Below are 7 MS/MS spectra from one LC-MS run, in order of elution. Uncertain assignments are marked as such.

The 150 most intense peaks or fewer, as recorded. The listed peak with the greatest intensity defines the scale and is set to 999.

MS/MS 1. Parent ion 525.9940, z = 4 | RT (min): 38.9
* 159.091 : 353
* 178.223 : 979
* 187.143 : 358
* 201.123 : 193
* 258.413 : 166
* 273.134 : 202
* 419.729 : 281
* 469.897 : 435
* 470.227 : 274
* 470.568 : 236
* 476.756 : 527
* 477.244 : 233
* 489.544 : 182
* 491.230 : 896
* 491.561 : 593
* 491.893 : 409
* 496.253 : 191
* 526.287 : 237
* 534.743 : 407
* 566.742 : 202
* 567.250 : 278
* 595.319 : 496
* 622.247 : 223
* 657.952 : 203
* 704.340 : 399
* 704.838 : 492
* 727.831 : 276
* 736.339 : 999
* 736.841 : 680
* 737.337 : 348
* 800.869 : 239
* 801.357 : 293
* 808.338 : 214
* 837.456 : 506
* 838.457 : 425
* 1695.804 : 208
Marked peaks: y9++ at 566.742 | y11++ +PK[GG] at 736.339 | y11+++ at 491.230 | y12++ +E at 800.869 | b2 +LS at 201.123 | y9-CH4SO++ at 534.743 | y11-CH4SO++ at 704.340 | y11-NH3++ at 727.831 | b13-H2O++ at 808.338 | imm. W at 159.091 | y11+++ iso1 at 491.561 | y11+++ iso2 at 491.893 | y11-CH4SO++ iso1 at 704.838 | y11++ iso1 at 736.841 | y11++ iso2 at 737.337
Putative IDs:
1. LSNWEPK[GG]DDAM[Oxidation]SEHRR | 90%

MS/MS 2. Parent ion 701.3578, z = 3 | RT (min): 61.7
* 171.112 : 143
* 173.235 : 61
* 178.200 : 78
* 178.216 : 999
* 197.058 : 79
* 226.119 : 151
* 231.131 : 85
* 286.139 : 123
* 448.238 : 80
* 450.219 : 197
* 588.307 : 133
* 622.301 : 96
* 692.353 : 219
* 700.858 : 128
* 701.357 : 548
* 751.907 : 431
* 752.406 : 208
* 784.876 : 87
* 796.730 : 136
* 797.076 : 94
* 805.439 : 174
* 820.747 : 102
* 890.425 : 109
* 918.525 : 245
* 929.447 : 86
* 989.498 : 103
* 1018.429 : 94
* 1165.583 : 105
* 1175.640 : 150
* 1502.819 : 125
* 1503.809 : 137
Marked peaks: y4 at 450.219 | y5 +K[GG] at 692.353 | y6 +L at 805.439 | y7 +L at 918.525 | y10 +GSI at 1175.640 | y13 +PTE at 1502.819 | y13++ at 751.907 | b2 +GI at 171.112 | b3 +D at 286.139 | precursor+++ at 701.357 | y13++ iso1 at 752.406
Putative IDs:
1. GIDANEPTEGSILLK[GG]SSEK | 90%

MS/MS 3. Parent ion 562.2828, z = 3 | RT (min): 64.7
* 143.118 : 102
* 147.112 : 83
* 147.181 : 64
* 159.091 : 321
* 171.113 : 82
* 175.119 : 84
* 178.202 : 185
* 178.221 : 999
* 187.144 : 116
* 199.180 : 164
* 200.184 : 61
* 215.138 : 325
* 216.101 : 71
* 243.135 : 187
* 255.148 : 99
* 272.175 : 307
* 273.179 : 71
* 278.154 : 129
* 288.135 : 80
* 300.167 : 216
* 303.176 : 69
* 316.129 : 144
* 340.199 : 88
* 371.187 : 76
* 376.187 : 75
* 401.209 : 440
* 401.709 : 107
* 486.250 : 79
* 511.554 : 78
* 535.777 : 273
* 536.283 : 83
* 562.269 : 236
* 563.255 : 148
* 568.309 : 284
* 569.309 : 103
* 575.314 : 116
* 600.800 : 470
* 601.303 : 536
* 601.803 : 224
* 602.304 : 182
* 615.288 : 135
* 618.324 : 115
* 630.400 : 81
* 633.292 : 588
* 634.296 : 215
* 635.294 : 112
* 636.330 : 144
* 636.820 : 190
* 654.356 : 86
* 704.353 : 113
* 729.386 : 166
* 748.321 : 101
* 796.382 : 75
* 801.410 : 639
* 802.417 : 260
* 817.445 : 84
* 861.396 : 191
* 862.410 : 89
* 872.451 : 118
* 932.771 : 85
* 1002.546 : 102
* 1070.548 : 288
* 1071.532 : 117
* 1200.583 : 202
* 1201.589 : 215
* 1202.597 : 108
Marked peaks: y4 at 575.314 | y5 +E at 704.353 | y6 +P at 801.410 | y6++ at 401.209 | y7 +A at 872.451 | y9 +PT at 1070.548 | y9++ at 535.777 | b2 +WL at 300.167 | b3 +W at 486.250 | b4 +E at 615.288 | a2 at 272.175 | PEKGK[GG] internal at 654.356 | imm. W at 159.091 | a2 iso1 at 273.179 | y6++ iso1 at 401.709 | y9++ iso1 at 536.283 | y6 iso1 at 802.417
Putative IDs:
1. WLWEPTAPEKGK[GG]E | 75%
2. WLWEPTAPEK[GG]GKE | 25%
Localization is not certain.

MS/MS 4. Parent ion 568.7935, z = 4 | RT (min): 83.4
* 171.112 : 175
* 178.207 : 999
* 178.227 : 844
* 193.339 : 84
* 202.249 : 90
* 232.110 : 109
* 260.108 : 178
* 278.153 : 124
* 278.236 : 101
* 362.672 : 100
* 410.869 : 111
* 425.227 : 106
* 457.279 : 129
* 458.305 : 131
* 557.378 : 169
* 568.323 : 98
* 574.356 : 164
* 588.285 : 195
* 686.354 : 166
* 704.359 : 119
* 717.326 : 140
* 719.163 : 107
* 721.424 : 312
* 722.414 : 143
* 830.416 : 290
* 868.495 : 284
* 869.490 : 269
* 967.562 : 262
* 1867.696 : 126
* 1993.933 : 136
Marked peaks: y2 +MK at 278.153 | y3 +F at 425.227 | y4 +Y at 588.285 | y5 +E at 717.326 | y6 +L at 830.416 | b3 +K[GG]TL at 457.279 | b11++ at 686.354 | b8-H2O at 967.562
Putative IDs:
1. K[GG]TLALDKTEQEALEYFMK | 80%
2. KTLALDK[GG]TEQEALEYFMK | 10%
Localization is not certain.

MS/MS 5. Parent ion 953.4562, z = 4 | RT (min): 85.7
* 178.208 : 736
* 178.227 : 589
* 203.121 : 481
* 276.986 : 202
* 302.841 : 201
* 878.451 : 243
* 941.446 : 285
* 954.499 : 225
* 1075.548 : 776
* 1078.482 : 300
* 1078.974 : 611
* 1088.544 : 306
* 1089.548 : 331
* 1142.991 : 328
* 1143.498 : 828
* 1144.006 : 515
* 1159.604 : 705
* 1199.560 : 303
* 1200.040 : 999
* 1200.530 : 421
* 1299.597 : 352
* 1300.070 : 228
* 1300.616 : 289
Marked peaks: y7 at 878.451 | y10 +APL at 1159.604 | y18++ at 1078.482 | y19++ +E at 1142.991 | y20++ +I at 1199.560 | y22++ +SI at 1299.597 | a2 at 203.121 | y18++ iso1 at 1078.974 | y19++ iso1 at 1143.498 | y19++ iso2 at 1144.006
Putative IDs:
1. VMETK[GG]PDKAVSIIEC[Carbamidomethyl]DMNVDFDAPLGYKEPER | 35%
2. VMETKPDK[GG]AVSIIEC[Carbamidomethyl]DMNVDFDAPLGYKEPER | 25%
Localization is not certain.

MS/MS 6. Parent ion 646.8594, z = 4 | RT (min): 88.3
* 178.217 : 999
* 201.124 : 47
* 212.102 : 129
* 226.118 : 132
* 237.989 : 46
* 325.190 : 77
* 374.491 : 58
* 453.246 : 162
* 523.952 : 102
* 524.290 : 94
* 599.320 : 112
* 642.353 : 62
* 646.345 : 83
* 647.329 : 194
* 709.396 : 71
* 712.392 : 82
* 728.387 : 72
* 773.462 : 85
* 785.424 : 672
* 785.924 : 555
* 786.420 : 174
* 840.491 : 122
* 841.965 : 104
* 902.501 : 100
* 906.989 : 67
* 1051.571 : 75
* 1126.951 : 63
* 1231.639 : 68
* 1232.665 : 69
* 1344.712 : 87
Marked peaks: y5 at 599.320 | y6 +L at 712.392 | y9 +NYK[GG] at 1231.639 | y10 +I at 1344.712 | y12++ +PQ at 785.424 | y12+++ at 523.952 | y13++ +L at 841.965 | y15+++ +LE at 642.353 | b8 at 773.462 | b9 +E at 902.501 | y11-NH3++ at 728.387 | LS internal at 201.124 | PQ internal at 226.118 | PQIN internal at 453.246 | y12+++ iso1 at 524.290 | y12++ iso1 at 785.924 | y12++ iso2 at 786.420
Putative IDs:
1. VGLGLGYLELPQINYK[GG]LSVEHK | 90%

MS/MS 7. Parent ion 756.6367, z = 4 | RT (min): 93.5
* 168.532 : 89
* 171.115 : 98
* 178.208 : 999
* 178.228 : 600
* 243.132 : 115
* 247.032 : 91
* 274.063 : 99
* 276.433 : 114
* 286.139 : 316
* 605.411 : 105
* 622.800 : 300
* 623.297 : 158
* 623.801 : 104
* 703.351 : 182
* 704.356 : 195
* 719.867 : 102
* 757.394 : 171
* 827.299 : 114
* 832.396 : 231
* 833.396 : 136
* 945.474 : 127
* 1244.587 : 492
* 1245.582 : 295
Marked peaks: y5 at 703.351 | y6 +E at 832.396 | y7 +I at 945.474 | y10 +PSD at 1244.587 | y10++ at 622.800 | b2 +GL at 171.115 | b3 +D at 286.139 | y10++ iso1 at 623.297 | y10++ iso2 at 623.801 | y6 iso1 at 833.396 | y10 iso1 at 1245.582
Putative IDs:
1. GLDISNVK[GG]HVINFDLPSDIEEYVHR | 90%

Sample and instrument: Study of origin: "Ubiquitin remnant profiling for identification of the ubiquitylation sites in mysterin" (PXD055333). Organism: Homo sapiens. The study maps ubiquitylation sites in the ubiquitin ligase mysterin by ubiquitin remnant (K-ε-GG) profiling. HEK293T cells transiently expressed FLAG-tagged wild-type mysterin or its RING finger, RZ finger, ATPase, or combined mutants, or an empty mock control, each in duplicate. Sample conditions: strain: HEK293T; material: cells; genotype: mysterin ATPase mutant (K2426A/K2775A) overexpression; extract: K-ε-GG ubiquitin remnant peptide enrichment. Digestion: trypsin. Instrument used: Orbitrap Fusion Lumos. Fragmentation used: HCD.